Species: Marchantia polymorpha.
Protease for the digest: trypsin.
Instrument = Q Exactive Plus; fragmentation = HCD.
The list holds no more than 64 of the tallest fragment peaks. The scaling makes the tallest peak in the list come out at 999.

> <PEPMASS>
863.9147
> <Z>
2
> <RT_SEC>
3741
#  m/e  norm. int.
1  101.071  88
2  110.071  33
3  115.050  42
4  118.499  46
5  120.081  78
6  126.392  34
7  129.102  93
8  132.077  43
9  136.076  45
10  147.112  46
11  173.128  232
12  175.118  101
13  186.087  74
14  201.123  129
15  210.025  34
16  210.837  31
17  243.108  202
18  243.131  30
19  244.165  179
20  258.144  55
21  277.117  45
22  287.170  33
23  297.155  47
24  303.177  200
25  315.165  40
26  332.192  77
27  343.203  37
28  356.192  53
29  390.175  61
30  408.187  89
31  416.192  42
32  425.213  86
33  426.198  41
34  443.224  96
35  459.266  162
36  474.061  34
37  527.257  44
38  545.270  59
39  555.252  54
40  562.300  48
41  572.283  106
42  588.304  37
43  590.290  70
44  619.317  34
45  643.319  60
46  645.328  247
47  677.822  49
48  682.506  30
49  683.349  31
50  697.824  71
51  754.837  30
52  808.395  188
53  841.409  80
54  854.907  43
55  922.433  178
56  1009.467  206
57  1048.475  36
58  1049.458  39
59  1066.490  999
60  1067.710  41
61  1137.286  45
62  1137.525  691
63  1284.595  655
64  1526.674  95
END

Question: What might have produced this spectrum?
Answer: SLGGQFAGSNYGEGVGAR
Reliability: 99%

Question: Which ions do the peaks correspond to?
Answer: y1 175.12 | y3 303.18 | y5 459.27 | y6 588.30 | y7 645.33 | y8 808.40 | y9 922.43 | y10 1009.47 | y11 1066.49 | y12 1137.53 | y13 1284.60 | b2 201.12 | b3 258.14 | b4 315.17 | b5 443.22 | b6 590.29 | y11-H2O 1048.48 | y11-NH3 1049.46 | y14-H2O++ 697.82 | b4-H2O 297.16 | b5-H2O 425.21 | b5-NH3 426.20 | b6-H2O 572.28 | b7-H2O 643.32 | a2 173.13 | a4 287.17 | a6 562.30 | precursor-H2O++ 854.91 | internal GG 115.05 | internal GQ 186.09 | internal GGQ 243.11 | internal LGGQ 356.19 | internal GGQF 390.18 | imm Q 101.07 | imm F 120.08 | imm Y 136.08

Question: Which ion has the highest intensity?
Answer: m/z 1066.490 is assigned as y11, that is, the last 11 residues (GSNYGEGVGAR), charge 1+.

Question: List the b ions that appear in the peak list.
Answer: b2, b3, b4, b5 and b6.